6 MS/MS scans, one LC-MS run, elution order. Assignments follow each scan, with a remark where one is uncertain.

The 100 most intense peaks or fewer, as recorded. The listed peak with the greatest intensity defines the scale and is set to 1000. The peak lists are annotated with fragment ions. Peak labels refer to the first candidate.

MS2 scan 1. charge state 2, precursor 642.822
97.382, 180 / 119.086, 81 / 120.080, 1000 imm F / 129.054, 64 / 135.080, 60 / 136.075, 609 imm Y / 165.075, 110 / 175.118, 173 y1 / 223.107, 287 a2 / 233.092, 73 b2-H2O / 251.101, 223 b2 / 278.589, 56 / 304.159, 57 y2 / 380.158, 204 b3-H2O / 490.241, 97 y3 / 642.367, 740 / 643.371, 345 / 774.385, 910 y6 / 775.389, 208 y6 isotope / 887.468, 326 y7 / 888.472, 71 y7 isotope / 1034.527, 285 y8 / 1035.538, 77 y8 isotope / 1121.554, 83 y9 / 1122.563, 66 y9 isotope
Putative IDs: {"YSFLGNIWER": "very high, 99%"}
PTMs: none
Matched intensity: 74%
Organism: Saccharomyces cerevisiae
Measured neutral mass: 1283.629 Da
Order not shown by the fragments: G5-I7

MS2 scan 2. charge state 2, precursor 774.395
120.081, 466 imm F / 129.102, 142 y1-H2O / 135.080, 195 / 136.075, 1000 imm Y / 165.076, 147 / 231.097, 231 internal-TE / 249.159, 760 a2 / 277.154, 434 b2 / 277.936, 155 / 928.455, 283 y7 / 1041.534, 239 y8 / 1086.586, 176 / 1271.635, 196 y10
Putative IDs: {"YLTEIFNFEMIK": "high, 90%"}
PTMs: none
Matched intensity: 85%
Organism: Saccharomyces cerevisiae
Measured neutral mass: 1546.775 Da
Order not shown by the fragments: Y1-L2, T3-E4, F6-K12

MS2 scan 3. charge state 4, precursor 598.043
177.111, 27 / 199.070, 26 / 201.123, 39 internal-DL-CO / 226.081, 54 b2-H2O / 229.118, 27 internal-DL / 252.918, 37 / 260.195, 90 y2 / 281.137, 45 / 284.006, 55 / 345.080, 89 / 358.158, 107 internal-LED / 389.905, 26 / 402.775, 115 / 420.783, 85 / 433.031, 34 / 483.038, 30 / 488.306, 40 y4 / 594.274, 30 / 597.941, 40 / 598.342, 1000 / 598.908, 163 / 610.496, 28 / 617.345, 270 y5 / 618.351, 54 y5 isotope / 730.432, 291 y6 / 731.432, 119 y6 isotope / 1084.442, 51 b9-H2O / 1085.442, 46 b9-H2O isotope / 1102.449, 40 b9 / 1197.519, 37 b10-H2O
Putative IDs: {"ENEEKLEDDLESDLLEDIIK": "high, 90%"}
PTMs: none
Matched intensity: 41%
Organism: Saccharomyces cerevisiae
Measured neutral mass: 2388.143 Da
Order not shown by the fragments: E1-D9, L10-L14, D17-I18, I19-K20

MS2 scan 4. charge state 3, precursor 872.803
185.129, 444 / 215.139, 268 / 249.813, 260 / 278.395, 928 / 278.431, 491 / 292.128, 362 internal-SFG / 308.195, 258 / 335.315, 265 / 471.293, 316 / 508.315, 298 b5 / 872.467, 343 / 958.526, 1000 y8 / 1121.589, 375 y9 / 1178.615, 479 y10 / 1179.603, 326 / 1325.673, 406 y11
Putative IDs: {"LSPPIIQLQDVSFGYDENNLLLK": "low, 60%"}
Measured neutral mass: 2615.387 Da

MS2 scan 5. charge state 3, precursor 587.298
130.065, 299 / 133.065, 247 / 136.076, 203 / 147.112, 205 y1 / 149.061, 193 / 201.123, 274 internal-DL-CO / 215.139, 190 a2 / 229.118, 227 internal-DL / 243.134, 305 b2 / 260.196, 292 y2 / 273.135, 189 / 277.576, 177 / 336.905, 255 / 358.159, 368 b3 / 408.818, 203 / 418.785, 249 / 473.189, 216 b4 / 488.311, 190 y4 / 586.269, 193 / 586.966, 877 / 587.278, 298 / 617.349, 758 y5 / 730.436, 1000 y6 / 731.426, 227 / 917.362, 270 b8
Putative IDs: {"LEDDLESDLLEDIIK": "very high, 99%"}
PTMs: none
Matched intensity: 54%
Organism: Saccharomyces cerevisiae
Measured neutral mass: 1758.872 Da
Order not shown by the fragments: L1-E2, L5-D8, D12-I13

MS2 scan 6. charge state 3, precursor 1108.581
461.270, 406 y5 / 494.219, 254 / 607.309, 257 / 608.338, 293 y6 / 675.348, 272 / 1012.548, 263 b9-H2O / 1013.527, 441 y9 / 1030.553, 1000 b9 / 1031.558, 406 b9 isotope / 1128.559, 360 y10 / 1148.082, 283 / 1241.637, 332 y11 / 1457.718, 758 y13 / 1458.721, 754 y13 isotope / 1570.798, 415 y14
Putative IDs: {"ELISFVNNIPPSETLVITDLDYELFGGSIK": "high, 90%"}
PTMs: none
Matched intensity: 84%
Organism: Saccharomyces cerevisiae
Measured neutral mass: 3322.721 Da
Order not shown by the fragments: E1-I9, P10-V16, T18-D19, Y22-L24, G26-K30

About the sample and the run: Material from Saccharomyces cerevisiae was analysed. The sample: strain: BY4741; material: cells; genotype: ARD1-protein A tagged; treatment: bait Ard1p (NatA); extract: IgG affinity purification of translating ribosomes (sel-TRAP). Proteolytic enzyme: trypsin. Fragmentation: HCD; instrument: Q Exactive.